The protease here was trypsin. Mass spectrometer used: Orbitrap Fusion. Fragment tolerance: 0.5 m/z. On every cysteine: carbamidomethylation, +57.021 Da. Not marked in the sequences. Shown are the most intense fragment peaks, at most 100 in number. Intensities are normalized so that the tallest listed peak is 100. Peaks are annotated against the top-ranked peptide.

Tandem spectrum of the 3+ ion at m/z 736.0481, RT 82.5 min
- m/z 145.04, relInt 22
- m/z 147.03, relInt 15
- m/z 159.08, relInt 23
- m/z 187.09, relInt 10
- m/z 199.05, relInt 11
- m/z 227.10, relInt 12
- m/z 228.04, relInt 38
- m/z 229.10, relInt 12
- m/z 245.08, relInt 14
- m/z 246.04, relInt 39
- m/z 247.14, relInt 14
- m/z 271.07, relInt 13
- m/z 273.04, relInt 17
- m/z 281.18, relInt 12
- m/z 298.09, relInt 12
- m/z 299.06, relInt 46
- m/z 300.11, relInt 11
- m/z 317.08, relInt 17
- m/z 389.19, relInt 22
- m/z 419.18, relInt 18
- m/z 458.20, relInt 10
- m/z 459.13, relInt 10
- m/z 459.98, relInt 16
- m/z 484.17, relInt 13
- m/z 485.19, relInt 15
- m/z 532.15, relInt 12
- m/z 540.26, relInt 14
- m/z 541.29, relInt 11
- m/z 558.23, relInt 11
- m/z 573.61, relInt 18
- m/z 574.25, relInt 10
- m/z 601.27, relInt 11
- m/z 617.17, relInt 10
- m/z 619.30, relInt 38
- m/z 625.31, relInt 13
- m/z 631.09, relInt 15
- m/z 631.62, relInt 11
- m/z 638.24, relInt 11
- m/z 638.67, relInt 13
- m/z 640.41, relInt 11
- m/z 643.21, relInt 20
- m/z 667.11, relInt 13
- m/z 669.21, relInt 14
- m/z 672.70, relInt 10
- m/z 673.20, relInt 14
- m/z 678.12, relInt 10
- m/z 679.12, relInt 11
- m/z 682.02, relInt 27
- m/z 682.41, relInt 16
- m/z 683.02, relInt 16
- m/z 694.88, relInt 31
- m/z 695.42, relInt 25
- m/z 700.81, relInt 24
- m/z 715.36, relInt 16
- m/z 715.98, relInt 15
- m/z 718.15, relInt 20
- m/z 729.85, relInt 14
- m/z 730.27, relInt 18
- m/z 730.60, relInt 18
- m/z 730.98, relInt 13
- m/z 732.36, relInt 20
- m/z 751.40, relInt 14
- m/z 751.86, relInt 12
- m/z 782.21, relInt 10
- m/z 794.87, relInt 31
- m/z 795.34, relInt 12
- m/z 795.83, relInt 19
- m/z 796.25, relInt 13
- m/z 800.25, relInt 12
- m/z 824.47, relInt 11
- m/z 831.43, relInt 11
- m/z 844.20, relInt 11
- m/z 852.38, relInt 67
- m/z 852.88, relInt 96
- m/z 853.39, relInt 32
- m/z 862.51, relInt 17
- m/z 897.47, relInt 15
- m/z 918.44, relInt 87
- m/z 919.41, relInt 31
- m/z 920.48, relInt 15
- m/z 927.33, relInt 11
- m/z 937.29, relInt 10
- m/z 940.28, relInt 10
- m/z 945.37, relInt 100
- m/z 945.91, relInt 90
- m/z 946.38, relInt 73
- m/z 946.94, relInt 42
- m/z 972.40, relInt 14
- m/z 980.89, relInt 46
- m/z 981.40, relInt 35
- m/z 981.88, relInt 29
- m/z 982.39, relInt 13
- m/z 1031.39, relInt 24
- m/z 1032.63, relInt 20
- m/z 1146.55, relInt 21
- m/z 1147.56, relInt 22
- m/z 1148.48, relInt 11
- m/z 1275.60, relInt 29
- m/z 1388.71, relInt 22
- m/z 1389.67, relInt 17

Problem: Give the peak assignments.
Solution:
y1 +K: 147.03
y4 +SGK: 419.18
y5 +L: 532.15
y6 +S: 619.30
y7 +L: 732.36
y9 +GE: 918.44
y11 +DI: 1146.55
y11++: 574.25
y12 +E: 1275.60
y12++: 638.24
y13 +L: 1388.71
y13++: 694.88
y14++ +I: 751.40
y15++ +S: 794.87
y16++ +D: 852.88
y17++ +W: 945.37
y18++ +A: 980.89
b2 +SG: 145.04
b3 +T: 246.04
b4 +A: 317.08
b13++: 673.20
y6-H2O: 601.27
y7-NH3: 715.36
b3-H2O: 228.04
b4-H2O: 299.06
b5-H2O: 485.19
b8-H2O: 800.25
y19++ or y10: 1031.39
precursor-H2O+++: 730.27
W immonium: 159.08
y9 13C: 919.41
y13 13C: 1389.67

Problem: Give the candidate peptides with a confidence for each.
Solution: SGTAWDSILEDIGELSLSGKK
Match confidence: 99%

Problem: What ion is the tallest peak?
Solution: m/z 945.37 corresponds to y17++, i.e. the last 17 residues (WDSILEDIGELSLSGKK), charge 2+.